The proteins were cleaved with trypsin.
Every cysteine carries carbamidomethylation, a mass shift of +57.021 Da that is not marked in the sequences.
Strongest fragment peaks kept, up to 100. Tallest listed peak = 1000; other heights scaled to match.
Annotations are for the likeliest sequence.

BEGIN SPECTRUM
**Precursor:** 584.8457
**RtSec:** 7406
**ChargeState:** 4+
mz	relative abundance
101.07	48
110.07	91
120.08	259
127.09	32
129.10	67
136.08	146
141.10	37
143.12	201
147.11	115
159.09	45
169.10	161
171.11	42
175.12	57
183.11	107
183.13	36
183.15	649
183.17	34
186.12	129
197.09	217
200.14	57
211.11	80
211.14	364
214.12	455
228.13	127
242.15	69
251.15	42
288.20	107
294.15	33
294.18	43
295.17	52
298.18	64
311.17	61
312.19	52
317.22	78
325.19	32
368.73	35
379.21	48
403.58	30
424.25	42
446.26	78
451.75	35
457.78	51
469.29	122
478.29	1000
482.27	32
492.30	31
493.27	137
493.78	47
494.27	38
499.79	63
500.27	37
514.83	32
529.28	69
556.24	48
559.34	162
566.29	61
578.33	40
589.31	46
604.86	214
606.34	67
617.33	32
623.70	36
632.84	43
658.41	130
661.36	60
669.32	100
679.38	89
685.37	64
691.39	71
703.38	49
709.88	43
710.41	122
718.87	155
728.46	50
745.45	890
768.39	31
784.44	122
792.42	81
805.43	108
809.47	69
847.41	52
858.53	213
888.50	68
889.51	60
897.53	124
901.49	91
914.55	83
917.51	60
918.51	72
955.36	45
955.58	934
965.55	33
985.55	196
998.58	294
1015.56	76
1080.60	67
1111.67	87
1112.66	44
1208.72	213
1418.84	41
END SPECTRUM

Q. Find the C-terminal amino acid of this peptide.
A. Tyrosine (Y)

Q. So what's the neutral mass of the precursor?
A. Evaluating 4 × (m/z − 1.00728) gives 2335.354 Da.

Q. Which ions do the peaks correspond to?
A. 295.17 y(2) +IY, 529.28 y(4) +PH, 685.37 y(5) +R, 784.44 y(6) +V, 897.53 y(7) +L, 998.58 y(8) +T, 499.79 y(8)++, 1111.67 y(9) +L, 1208.72 y(10) +P, 604.86 y(10)++, 403.58 y(10)+++, 1418.84 y(12) +PL, 745.45 y(13)++ +A, 809.47 y(14)++ +Q, 228.13 b(2) +LN, 606.34 b(5) +LQH, 918.51 b(8) +IQA, 1015.56 b(9) +P, 211.11 b(2)-NH3, 589.31 b(5)-NH3, 901.49 b(8)-NH3, 200.14 a(2), 294.18 PLT-H2O internal, 312.19 PLT internal, 379.21 LQH internal, 101.07 imm. Q, 110.07 imm. H, 136.08 imm. Y

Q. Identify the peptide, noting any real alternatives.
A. LNLQHIQAPLPLTLVRPHIY (almost certain)

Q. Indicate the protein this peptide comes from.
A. Thiol methyltransferase 1A2 (Tmt1a2, Q76I24), residues 220 to 239 (not unique: other genes encoding it, 1).

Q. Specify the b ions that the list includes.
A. b2, b5, b8 and b9.

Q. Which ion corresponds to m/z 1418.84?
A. Peak at m/z 1418.84, assigned y(12): the last 12 residues (PLPLTLVRPHIY), charge 1+.

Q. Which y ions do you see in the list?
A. y2, y4, y5, y6, y7, y8, y9, y10, y12, y13 and y14.